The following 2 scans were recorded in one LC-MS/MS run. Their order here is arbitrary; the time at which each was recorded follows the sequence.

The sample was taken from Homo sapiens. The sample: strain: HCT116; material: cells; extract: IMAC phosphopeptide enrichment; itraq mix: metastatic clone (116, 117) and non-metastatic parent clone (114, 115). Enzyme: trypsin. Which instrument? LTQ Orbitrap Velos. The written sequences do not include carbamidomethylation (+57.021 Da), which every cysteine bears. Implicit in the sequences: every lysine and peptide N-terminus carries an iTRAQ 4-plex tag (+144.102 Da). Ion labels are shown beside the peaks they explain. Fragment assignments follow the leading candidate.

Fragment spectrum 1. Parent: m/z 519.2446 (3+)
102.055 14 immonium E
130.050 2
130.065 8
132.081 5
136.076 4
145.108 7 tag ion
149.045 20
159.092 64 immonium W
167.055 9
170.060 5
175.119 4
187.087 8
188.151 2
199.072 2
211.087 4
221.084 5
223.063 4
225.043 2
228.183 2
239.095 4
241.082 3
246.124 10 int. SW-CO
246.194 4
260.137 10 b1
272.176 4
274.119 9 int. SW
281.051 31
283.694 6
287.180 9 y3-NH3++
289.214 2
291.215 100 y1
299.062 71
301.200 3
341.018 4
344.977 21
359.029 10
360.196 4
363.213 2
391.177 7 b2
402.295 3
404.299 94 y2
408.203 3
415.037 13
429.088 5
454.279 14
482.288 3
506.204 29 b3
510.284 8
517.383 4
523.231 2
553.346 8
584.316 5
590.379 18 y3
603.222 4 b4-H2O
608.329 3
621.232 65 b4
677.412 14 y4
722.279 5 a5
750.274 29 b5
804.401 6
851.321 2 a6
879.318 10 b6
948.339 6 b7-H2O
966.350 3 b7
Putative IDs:
1) DMDDEESWIK [99%]
Eluted at 72.7 min

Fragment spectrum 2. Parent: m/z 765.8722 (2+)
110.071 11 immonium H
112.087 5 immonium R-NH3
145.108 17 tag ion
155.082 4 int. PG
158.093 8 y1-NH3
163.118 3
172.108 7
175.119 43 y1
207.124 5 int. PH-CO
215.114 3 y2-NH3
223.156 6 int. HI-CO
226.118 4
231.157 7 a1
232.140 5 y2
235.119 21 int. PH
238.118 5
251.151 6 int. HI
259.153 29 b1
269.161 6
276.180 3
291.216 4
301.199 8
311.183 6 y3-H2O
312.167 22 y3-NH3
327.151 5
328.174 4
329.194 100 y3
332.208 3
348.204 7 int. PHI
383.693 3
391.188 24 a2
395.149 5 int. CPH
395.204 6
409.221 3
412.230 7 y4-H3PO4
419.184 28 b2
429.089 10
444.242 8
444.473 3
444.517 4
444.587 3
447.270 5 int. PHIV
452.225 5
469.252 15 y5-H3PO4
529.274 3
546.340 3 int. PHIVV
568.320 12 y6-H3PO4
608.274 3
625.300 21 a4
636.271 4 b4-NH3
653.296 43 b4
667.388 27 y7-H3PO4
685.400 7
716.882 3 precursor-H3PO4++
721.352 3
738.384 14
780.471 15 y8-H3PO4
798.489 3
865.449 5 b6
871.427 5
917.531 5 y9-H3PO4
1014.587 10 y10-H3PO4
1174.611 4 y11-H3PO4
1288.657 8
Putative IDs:
1) NCPHIVVGT[+79.9663]PGR [99%]
Eluted at 39.0 min